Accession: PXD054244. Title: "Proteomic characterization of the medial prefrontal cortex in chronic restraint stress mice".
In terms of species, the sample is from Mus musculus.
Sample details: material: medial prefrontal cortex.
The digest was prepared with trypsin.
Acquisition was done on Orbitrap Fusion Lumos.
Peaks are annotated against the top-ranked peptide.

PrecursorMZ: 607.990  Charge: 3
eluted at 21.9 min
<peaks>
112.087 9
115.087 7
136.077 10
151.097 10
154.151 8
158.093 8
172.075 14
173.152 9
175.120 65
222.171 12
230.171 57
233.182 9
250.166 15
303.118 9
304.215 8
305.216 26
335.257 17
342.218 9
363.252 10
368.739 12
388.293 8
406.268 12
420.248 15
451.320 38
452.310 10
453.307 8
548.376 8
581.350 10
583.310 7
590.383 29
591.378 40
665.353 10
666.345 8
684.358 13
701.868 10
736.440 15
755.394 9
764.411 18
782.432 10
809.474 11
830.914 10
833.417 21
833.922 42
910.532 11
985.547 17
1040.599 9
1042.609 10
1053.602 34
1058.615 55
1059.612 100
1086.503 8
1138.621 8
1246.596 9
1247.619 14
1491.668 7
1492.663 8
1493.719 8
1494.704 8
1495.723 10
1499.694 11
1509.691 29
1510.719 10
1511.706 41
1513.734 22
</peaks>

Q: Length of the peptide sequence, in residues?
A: 10 residues long.

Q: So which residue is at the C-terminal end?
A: R = arginine.

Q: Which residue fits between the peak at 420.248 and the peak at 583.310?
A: The spacing comes out at 163.062. That corresponds to tyrosine (Y), residue mass 163.063.

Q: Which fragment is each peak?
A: 175.12 [y1]; 304.22 [y2++]; 368.74 [y3++]; 1138.62 [y7]; 701.87 [y9++]; 420.25 [b1]; 583.31 [b2]; 684.36 [b3]; 755.39 [b4]; 1086.50 [b7]; 158.09 [y1-NH3]; 666.35 [b3-H2O]; 112.09 [imm(R-NH3)]; 136.08 [imm(Y)]; 305.22 [intact tag]

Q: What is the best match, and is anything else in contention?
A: [TMTpro]-DYTAESDEK[TMTpro]R (prob. 0.99)

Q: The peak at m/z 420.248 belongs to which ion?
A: What appears at m/z 420.248 is b1, namely the first residue (D), charge 1+.

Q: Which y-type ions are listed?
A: y1, y2, y3, y7 and y9.